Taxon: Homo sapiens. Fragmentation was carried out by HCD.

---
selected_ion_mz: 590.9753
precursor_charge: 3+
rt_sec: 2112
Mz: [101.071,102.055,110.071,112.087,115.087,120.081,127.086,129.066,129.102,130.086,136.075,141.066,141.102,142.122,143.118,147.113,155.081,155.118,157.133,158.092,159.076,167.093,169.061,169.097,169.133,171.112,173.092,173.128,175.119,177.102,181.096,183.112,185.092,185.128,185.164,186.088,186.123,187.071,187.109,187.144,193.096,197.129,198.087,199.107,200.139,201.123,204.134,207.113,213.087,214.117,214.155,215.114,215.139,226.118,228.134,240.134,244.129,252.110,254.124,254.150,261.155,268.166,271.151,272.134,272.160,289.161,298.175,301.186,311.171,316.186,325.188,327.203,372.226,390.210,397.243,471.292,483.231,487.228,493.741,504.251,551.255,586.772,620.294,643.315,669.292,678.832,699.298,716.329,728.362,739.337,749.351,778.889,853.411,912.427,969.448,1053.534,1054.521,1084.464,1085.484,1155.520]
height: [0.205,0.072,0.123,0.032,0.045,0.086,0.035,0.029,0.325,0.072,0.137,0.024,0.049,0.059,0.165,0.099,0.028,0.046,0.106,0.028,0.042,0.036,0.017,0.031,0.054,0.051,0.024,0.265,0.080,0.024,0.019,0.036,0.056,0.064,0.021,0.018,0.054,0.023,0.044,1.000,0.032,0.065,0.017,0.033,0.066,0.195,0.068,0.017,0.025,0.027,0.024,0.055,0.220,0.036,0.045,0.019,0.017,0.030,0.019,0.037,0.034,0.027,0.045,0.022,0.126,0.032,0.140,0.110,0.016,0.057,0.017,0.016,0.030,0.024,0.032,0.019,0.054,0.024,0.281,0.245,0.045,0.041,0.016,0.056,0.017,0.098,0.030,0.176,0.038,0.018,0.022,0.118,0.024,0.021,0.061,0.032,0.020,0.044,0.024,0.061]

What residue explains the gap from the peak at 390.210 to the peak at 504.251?
With a residue mass of 114.043, asparagine (N) matches the gap of 114.041.

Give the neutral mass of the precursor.
The m/z less the proton mass (1.00728), all multiplied by 3, is 1769.904 Da.

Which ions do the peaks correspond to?
112.087 = imm R-NH3 | 141.066 = internal-TG-H2O | 143.118 = internal-VA-CO | 157.133 = internal-AL-CO | 159.076 = internal-TG | 171.112 = internal-VA | 173.128 = internal-TV-CO | 183.112 = internal-TV-H2O | 185.092 = internal-PD-CO | 185.128 = internal-AL | 187.071 = internal-AD | 187.144 = a2 | 197.129 = b2-H2O | 201.123 = internal-TV | 213.087 = internal-PD | 215.114 = y2-NH3 | 215.139 = b2 | 254.150 = internal-TVA-H2O | 271.151 = y3-H2O | 272.134 = y3-NH3 | 272.160 = internal-TVA | 289.161 = y3 | 298.175 = b3-H2O | 316.186 = b3 | 390.210 = y4 | 397.243 = b4-H2O | 483.231 = internal-RPDN | 487.228 = y5-NH3 | 493.741 = y10 2+ | 504.251 = y5 | 551.255 = y11 2+ | 586.772 = y12 2+ | 643.315 = y13 2+ | 678.832 = y14 2+ | 699.298 = y7-NH3 | 716.329 = y7 | 728.362 = y15 2+ | 778.889 = y16 2+ | 912.427 = y9-NH3 | 969.448 = y10-NH3 | 1084.464 = y11-NH3 | 1155.520 = y12-NH3

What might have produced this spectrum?
TITVALADGGRPDNTGRG [almost certain]

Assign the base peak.
At m/z 187.144 the ion is a2, which denotes the first 2 residues (TI), charge 1+, minus CO.